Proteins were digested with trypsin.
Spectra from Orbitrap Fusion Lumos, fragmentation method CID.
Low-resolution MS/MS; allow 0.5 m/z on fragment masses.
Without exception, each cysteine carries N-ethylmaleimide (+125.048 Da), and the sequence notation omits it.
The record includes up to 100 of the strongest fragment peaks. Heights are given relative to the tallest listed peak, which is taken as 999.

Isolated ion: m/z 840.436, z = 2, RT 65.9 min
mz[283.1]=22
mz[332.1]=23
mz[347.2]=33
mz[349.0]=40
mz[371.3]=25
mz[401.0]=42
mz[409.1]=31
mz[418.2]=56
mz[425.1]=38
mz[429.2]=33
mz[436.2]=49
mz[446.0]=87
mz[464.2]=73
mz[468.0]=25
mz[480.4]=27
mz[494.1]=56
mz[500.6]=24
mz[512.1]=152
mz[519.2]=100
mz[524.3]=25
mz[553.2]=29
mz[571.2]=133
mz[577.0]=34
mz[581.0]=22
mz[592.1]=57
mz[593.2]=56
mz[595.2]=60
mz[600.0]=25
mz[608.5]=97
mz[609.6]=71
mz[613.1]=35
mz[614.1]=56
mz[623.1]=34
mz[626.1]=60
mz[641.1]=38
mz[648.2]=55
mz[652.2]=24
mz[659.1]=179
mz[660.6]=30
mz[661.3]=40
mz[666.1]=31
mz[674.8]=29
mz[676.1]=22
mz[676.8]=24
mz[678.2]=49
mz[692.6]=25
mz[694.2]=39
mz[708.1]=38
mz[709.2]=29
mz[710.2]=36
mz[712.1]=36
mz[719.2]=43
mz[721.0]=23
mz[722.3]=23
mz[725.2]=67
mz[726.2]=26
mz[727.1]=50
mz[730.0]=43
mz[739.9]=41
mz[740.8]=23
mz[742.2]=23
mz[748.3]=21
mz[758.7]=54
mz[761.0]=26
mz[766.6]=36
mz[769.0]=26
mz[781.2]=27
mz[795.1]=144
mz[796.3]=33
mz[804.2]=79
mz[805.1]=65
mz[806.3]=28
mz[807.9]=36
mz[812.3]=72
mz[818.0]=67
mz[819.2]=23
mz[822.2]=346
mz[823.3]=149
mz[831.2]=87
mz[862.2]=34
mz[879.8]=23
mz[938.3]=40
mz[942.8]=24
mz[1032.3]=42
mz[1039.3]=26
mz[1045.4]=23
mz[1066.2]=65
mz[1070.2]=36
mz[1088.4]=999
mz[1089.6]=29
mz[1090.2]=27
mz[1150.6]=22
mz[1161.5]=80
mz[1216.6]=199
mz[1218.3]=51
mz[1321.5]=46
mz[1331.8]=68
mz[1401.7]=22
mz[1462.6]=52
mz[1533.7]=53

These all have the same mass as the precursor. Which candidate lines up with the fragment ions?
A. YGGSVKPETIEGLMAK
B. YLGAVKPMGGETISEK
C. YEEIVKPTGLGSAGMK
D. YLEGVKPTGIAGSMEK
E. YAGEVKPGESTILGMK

A, sequence YGGSVKPETIEGLMAK.

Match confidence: 0.99
Matched peaks:
519.2,y5
648.2,y6
1088.4,y10
1216.6,y11
464.2,b5
592.1,b6
1161.5,b11
1462.6,b14
1533.7,b15
332.1,y3-NH3
347.2,b4-H2O
446.0,b5-H2O
436.2,a5
661.3,a7
831.2,parent-H2O^2
1089.6,y10 isotope